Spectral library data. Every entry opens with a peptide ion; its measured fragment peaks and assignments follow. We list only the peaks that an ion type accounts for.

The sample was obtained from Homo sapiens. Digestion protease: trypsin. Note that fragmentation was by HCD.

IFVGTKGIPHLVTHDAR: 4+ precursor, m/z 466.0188
110.072(458) [immonium H]
120.081(999) [immonium F]
143.118(614) [int(GI-CO)]
171.113(170) [int(GI)]
175.119(144) [y1]
233.165(553) [a2]
235.120(225) [int(PH)]
246.156(934) [y2]
261.160(187) [b2]
300.149(86) [y5++]
361.183(90) [y3]
474.753(123) [y8++]
498.238(105) [y4]
501.281(112) [y14+++]
523.281(233) [y9++]
599.289(325) [y5]
698.358(420) [y6]
703.418(98) [b7]
811.442(267) [y7]
1045.550(176) [y9]
ID confidence: very strong

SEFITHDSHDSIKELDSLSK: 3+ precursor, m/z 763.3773
110.072(193) [immonium H]
120.082(732) [immonium F]
129.103(830) [y1-H2O]
130.087(174) [y1-NH3]
147.114(291) [y1]
189.088(450) [a2]
216.137(137) [y2-H2O]
217.083(855) [b2]
234.147(443) [y2]
288.157(246) [int(SLS)]
364.152(887) [b3]
434.263(365) [y4]
585.249(143) [b10++]
628.765(202) [b11++]
642.326(141) [y17+++]
691.351(428) [y18+++]
757.371(204) [prec-H2O+++]
787.396(266) [y14++]
791.417(459) [y7]
855.924(475) [y15++]
897.441(154) [y16-H2O++]
906.448(999) [y16++]
919.521(347) [y8]
927.939(146) [b16++]
928.443(264) [b16++ iso1]
962.988(342) [y17++]
1036.524(423) [y18++]
1119.628(137) [y10]
1169.499(138) [b10]
ID confidence: very strong